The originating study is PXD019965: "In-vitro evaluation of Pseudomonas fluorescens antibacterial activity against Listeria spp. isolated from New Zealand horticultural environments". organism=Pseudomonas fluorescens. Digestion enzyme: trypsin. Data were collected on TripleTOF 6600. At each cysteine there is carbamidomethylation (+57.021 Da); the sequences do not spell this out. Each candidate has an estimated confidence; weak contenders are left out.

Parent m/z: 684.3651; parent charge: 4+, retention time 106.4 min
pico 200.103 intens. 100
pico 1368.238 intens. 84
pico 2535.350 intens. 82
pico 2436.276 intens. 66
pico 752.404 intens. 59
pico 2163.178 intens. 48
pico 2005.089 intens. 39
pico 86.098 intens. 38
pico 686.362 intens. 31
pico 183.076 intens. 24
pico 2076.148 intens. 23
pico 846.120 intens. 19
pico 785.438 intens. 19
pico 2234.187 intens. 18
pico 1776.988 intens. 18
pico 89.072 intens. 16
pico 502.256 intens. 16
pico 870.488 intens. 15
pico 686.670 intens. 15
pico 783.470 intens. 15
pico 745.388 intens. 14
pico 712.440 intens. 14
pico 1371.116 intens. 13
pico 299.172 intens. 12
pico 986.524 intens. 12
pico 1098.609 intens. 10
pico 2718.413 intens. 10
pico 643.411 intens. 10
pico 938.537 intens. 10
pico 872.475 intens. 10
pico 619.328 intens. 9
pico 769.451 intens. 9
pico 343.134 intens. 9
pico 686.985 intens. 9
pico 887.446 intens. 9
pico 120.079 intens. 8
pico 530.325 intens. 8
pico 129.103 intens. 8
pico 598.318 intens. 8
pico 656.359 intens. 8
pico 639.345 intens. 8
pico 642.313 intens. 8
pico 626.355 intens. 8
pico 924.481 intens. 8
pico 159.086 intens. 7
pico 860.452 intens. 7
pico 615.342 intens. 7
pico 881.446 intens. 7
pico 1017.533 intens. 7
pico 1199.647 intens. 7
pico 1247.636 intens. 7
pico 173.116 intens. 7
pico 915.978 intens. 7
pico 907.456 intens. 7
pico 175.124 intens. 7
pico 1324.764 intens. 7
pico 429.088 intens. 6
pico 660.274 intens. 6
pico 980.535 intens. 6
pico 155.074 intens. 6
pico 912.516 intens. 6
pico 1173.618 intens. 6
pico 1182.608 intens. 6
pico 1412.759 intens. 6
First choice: AQVSDASAEVLLLVSRDLDHLPTER
Posterior probability: 0.99
Modified residues: none | Elemental formula: C117H196N34O41 | Precursor error: +0.6 ppm | Bonds covered: 11 of 24 | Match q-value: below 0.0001 | Neutral mass: 2733.431 Da | Order taken from the database: A1-Q2, S4-D5, L11-D19, P22-R25
Peak assignments:
  86.098 Imm-L/I
  183.076 b(2)-NH3
  200.103 b(2)
  299.172 b(3)
  502.256 y(4)
  598.318 y(5)-NH3
  615.342 y(5)
  752.404 y(6)
  938.537 y(16)(2+)
  1776.988 y(15)
  2005.089 y(17)
  2076.148 y(18)
  2163.178 y(19)
  2234.187 y(20)
  2436.276 y(22)
  2535.350 y(23)